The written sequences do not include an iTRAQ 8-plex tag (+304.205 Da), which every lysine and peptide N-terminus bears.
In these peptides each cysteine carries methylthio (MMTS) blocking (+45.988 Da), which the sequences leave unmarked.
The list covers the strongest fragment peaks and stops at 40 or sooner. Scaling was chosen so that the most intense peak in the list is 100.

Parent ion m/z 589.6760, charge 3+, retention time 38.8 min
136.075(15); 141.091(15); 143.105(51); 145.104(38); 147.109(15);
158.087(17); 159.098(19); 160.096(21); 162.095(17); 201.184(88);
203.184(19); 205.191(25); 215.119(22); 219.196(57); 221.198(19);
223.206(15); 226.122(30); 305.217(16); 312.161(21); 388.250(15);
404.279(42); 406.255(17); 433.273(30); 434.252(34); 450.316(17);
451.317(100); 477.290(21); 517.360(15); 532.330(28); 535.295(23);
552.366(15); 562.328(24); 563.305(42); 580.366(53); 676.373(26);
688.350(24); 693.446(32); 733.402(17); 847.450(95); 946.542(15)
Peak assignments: a_1+ 406.26, b_1+ 434.25, y_1+ 451.32, a_2+ 535.30, b_2+ 563.31, y_2+ 580.37, b_3+ 676.37, y_3+ 693.45, b_4+ 733.40, b_5+ 847.45
Proposed peptides:
1) EEIGNVQLEK (prob. 0.99)
Modified residues: only the fixed ones; Elemental formula: C63[13C]14H131N19[15N]2O25; Precursor error: +1.5 ppm; Cleavages seen: 8 of 9; Species: Homo sapiens; Measured neutral mass: 1766.006 Da

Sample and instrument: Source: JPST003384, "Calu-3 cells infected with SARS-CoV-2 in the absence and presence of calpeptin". Sample from Homo sapiens. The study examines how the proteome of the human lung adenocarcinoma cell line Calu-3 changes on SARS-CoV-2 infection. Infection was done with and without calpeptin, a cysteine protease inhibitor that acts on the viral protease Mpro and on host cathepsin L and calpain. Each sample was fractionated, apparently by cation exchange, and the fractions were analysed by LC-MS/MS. Conditions of this sample: strain: Calu-3; material: cells. Cleaved with trypsin. Run on TripleTOF 5600.